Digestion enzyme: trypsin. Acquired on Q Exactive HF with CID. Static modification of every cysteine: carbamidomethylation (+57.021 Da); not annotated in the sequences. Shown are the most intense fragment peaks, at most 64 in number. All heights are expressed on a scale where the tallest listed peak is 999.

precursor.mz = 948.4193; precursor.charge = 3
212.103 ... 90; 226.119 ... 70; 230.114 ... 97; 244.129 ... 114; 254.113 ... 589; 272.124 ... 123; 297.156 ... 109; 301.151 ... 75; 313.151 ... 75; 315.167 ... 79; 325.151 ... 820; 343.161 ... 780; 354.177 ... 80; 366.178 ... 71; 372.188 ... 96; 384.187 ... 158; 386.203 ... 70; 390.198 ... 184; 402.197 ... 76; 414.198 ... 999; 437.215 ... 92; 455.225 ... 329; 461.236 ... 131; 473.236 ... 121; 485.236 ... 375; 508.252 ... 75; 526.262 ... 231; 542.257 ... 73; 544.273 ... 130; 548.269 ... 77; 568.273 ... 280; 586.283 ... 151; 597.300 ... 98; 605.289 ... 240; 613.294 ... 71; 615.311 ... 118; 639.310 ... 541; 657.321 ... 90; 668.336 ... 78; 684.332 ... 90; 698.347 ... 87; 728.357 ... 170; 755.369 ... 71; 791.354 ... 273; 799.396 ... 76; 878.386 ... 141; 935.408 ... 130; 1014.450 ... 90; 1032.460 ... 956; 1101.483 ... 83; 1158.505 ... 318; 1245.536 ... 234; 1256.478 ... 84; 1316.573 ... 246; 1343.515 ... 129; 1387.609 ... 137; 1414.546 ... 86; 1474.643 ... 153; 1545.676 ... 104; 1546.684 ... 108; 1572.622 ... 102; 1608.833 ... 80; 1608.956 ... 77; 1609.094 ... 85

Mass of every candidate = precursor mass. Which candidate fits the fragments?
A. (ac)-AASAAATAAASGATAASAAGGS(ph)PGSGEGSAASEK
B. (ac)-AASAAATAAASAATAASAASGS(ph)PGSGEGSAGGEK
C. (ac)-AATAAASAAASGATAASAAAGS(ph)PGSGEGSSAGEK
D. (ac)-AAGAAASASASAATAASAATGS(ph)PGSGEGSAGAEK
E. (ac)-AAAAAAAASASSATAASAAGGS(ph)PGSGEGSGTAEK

B fits best. Matched b and y ion counts: 8 for A, 20 for B, 4 for C, 5 for D and 1 for E.

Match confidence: near certain
Fragment ions:
int(ASA-H2O): 212.103
int(ASA): 230.114
a3: 244.129
b3-H2O: 254.113
b3: 272.124
int(ASAA): 301.151
y3-H2O: 315.167
b4-H2O: 325.151
b4: 343.161
y4-H2O: 372.188
a5: 386.203
y4: 390.198
b5: 414.198
y5: 461.236
b6: 485.236
y6: 548.269
b7-H2O: 568.273
b7: 586.283
y7: 605.289
b8-H2O: 639.310
b8: 657.321
b9: 728.357
y9: 791.354
b10: 799.396
y10: 878.386
y11: 935.408
y12-H2O: 1014.450
y12: 1032.460
y13-H3PO4: 1101.483
y14-H3PO4: 1158.505
y15-H3PO4: 1245.536
y14: 1256.478
y16-H3PO4: 1316.573
y15: 1343.515
y17-H3PO4: 1387.609
y16: 1414.546
y18-H3PO4: 1474.643
y19-H3PO4: 1545.676
y19-H3PO4 iso1: 1546.684
y18: 1572.622